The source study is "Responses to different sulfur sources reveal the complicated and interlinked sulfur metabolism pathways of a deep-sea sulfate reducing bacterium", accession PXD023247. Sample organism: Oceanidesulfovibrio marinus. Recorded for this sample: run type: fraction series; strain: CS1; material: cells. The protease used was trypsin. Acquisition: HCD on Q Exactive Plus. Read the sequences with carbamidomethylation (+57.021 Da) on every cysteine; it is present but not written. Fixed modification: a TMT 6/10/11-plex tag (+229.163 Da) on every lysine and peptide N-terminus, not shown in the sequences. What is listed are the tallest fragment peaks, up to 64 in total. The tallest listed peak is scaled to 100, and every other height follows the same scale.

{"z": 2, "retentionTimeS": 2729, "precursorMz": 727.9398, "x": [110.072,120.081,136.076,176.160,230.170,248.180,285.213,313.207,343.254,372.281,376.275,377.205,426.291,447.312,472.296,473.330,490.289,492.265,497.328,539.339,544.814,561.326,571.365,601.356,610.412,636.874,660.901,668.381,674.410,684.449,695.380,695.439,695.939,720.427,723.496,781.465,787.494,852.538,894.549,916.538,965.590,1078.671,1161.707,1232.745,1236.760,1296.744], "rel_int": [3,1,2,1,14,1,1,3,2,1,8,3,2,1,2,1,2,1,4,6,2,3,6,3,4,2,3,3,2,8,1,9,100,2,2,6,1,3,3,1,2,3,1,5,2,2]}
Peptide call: M(ox)LAILEYK (high, 99%)
Calculated mass: 1453.8620 Da | Error: +2.1 ppm | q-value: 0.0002 | From protein: Imidazole glycerol phosphate synthase subunit HisH (hisH, A0A6P1ZDC4) | Position in protein: 1-8 | Organism: Oceanidesulfovibrio marinus
Annotated peaks: 136.076 immonium Y, 230.170 cleaved tag, 376.275 y1, 377.205 b1, 426.291 b2-CH4SO, 490.289 b2, 497.328 b3-CH4SO, 539.339 y2, 561.326 b3, 610.412 b4-CH4SO, 668.381 y3, 674.410 b4, 695.939 p-CH4SO^2+, 723.496 b5-CH4SO, 781.465 y4, 787.494 b5, 852.538 b6-CH4SO, 894.549 y5, 916.538 b6, 965.590 y6, 1078.671 y7